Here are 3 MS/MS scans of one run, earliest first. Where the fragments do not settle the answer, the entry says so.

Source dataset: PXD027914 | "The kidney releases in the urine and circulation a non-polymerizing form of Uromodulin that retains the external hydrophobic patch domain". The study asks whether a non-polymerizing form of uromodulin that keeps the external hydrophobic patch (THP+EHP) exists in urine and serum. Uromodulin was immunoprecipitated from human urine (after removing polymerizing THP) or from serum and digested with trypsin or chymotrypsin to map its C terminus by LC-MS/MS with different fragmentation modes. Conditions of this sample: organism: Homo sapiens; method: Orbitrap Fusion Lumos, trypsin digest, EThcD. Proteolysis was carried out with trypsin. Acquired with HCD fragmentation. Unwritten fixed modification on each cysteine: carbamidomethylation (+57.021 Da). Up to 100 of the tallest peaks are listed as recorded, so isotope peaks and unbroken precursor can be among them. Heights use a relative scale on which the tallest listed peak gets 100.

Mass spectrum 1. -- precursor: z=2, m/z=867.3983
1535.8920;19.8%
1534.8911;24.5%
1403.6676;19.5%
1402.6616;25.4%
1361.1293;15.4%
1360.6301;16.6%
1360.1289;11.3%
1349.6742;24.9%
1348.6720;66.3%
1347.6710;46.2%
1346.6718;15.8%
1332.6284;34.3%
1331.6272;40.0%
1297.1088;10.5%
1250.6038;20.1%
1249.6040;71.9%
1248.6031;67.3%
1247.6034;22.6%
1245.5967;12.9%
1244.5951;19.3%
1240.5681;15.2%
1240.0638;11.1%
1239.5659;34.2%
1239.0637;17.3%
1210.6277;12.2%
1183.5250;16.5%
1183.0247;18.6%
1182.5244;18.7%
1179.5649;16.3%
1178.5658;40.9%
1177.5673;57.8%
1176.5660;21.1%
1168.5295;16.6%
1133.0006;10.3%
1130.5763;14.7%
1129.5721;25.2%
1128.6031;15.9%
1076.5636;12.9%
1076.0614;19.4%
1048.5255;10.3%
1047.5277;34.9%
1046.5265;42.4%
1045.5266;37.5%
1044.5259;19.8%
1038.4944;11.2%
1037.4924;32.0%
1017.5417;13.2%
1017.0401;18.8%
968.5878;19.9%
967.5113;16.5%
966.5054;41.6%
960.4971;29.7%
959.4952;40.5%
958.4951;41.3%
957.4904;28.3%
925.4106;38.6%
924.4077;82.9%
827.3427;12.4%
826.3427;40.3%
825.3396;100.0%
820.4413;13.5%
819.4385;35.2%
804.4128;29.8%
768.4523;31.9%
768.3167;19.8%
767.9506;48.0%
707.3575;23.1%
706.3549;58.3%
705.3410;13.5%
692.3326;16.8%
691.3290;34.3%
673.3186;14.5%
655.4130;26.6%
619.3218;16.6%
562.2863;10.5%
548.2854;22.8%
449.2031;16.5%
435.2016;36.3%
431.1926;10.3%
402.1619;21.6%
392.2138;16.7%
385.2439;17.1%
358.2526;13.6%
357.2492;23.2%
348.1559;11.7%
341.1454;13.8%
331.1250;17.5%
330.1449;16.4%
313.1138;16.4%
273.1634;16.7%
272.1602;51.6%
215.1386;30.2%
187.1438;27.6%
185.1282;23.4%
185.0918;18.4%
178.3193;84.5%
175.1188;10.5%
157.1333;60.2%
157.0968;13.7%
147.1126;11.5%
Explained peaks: 147.1126 = y1, 313.1138 = b3-H2O, 331.1250 = b3, 402.1619 = b4, 435.2016 = y4, 548.2854 = y5, 619.3218 = y6, 706.3549 = y7, 707.3575 = y7+i, 819.4385 = y8, 820.4413 = y8+i, 966.5054 = y9, 967.5113 = y9+i, 1129.5721 = y10, 1130.5763 = y10+i, 1244.5951 = y11, 1245.5967 = y11+i, 1331.6272 = y12, 1332.6284 = y12+i, 1402.6616 = y13, 1403.6676 = y13+i
Assignment: DSQASDYFISALGCAK via the M+1 peak - 99%
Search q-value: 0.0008
Measured neutral mass: 1732.782 Da (M+1 peak)

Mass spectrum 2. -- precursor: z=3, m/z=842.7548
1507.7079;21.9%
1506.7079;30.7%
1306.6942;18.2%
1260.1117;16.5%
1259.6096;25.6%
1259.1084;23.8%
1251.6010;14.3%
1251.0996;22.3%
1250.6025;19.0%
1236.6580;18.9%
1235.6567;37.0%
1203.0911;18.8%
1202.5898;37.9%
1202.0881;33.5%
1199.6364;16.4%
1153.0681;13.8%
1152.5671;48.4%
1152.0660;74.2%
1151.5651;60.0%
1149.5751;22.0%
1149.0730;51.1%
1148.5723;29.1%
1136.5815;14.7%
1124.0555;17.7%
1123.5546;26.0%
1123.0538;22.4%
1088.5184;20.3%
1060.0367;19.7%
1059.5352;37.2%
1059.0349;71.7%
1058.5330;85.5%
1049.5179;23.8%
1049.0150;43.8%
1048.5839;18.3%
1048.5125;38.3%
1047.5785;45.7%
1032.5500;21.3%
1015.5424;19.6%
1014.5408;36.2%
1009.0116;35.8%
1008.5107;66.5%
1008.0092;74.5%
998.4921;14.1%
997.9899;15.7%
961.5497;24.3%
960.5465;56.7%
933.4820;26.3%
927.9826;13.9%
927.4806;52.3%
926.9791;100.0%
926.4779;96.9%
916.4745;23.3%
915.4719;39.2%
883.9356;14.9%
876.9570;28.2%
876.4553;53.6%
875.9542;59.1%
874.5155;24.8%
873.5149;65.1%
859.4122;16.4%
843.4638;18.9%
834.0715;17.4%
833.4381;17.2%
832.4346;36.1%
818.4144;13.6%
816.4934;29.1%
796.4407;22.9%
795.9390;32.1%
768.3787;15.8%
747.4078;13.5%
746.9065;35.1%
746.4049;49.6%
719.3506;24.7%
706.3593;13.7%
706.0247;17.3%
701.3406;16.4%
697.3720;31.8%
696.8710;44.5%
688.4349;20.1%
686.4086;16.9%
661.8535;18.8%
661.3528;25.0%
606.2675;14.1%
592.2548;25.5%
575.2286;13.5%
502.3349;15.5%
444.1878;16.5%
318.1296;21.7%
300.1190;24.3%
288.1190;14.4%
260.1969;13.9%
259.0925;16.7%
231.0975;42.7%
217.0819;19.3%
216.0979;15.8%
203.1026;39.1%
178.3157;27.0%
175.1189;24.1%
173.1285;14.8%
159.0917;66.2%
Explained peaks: 175.1189 = y1, 216.0979 = int. GAS, 444.1878 = b4-NH3, 502.3349 = y4, 575.2286 = b5-NH3, 592.2548 = b5, 688.4349 = y6, 816.4934 = y8, 859.4122 = b8, 873.5149 = y9, 874.5155 = y9+i, 960.5465 = y10, 961.5497 = y10+i, 1047.5785 = y11, 1048.5839 = y11+i, 1088.5184 = b10, 1235.6567 = y13, 1236.6580 = y13+i, 1306.6942 = y14
Assignment: QFGQMPGLTQMASTSSGGASVLTLR via the M+1 peak - 75% or QFGQMPGLTQMASTSSGGASVITLR via the M+1 peak - 25%
The I/L forms fit the peaks equally well.
Measured neutral mass: 2525.243 Da (M+1 peak)

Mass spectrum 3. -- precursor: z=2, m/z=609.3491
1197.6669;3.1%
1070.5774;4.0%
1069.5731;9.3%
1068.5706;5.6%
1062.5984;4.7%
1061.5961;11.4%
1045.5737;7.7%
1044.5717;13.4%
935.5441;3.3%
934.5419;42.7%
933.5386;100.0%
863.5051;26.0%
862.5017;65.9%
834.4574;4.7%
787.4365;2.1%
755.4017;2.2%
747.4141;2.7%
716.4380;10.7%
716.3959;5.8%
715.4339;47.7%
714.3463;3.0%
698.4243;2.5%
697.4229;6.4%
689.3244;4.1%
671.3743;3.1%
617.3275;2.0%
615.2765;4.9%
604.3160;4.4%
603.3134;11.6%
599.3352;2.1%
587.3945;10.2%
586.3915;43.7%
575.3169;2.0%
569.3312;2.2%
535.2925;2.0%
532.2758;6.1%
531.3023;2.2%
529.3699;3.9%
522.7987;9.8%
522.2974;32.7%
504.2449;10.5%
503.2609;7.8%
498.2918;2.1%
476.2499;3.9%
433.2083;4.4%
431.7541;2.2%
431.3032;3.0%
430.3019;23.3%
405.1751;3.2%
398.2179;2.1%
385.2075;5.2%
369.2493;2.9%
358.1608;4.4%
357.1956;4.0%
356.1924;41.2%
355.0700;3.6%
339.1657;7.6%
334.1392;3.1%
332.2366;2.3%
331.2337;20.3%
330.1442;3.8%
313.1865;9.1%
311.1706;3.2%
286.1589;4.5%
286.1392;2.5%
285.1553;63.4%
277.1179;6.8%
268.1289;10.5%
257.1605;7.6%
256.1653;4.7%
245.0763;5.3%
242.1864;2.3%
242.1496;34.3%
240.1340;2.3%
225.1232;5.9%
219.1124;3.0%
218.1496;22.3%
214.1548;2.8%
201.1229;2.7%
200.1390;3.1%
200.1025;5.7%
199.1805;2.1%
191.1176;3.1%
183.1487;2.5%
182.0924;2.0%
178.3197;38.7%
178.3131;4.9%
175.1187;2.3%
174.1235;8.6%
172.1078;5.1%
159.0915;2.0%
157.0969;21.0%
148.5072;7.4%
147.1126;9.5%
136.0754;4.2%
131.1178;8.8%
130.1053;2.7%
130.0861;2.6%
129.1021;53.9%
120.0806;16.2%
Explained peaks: 120.0806 = imm F, 129.1021 = a1, 130.0861 = y1-NH3, 130.1053 = a1+i, 147.1126 = y1, 157.0969 = b1, 172.1078 = int. QA-CO, 191.1176 = int. AF-CO, 200.1025 = int. QA, 200.1390 = y2-H2O, 201.1229 = y2-NH3, 218.1496 = y2, 219.1124 = int. AF, 256.1653 = int. GVV, 257.1605 = a2, 268.1289 = b2-NH3, 277.1179 = int. FE, 285.1553 = b2, 286.1392 = int. EGV, 286.1589 = b2+i, 331.2337 = y3, 332.2366 = y3+i, 334.1392 = int. FEG, 339.1657 = b3-NH3, 356.1924 = b3, 357.1956 = b3+i, 369.2493 = int. GVVI, 385.2075 = int. EGVV, 405.1751 = int. AFEG, 430.3019 = y4, 431.3032 = y4+i, 431.7541 = y8²⁺, 433.2083 = int. FEGV, 503.2609 = b4, 522.2974 = y10-H2O²⁺, 522.7987 = y10-H2O²⁺+i, 529.3699 = y5, 531.3023 = y10²⁺, 586.3915 = y6, 587.3945 = y6+i, 615.2765 = b5-NH3, 689.3244 = b6, 697.4229 = y7-H2O, 698.4243 = y7-H2O+i, 715.4339 = y7, 716.4380 = y7+i, 862.5017 = y8, 863.5051 = y8+i, 933.5386 = y9, 934.5419 = y9+i, 935.5441 = y9+2i, 1044.5717 = y10-NH3, 1045.5737 = y10-NH3+i, 1061.5961 = y10, 1062.5984 = y10+i
Assignment: (carb)-LQAFEGVVIAK - 90%
Precursor mass error: +1.7 ppm
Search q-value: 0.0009
Measured neutral mass: 1216.684 Da